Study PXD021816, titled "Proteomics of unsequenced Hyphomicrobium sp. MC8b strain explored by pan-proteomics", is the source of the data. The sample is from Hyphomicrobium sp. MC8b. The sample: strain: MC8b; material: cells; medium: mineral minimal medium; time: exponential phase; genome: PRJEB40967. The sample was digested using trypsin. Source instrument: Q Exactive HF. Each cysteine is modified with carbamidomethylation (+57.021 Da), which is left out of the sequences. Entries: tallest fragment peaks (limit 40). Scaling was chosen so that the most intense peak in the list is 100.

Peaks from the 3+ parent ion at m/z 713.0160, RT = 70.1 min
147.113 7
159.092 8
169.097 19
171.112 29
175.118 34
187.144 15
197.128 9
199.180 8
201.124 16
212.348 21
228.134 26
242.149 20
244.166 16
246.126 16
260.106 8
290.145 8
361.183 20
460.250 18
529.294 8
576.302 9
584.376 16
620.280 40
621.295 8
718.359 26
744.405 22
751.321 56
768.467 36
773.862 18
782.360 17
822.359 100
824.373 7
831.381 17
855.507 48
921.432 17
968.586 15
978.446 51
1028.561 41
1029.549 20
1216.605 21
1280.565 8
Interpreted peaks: 290.145 y(2), 361.183 y(3), 460.250 y(4), 620.280 y(5), 751.321 y(6), 822.359 y(7), 921.432 y(8), 978.446 y(9), 1280.565 y(13), 584.376 b(6), 744.405 b(7), 1028.561 b(11), 1216.605 b(13), 169.097 b(2)-NH3, 171.112 internal-GL, 228.134 internal-IGG, 242.149 internal-GLA, 260.106 internal-CV
Plausible peptides: {"KGLATLCIGGGMGVAMCVARD": "very high, 99%"}
Calculated mass: 2136.0312 Da
Bonds covered: 12 of 20
Precursor neutral mass: 2136.026 Da
Order taken from the database: K1-L6, R20-D21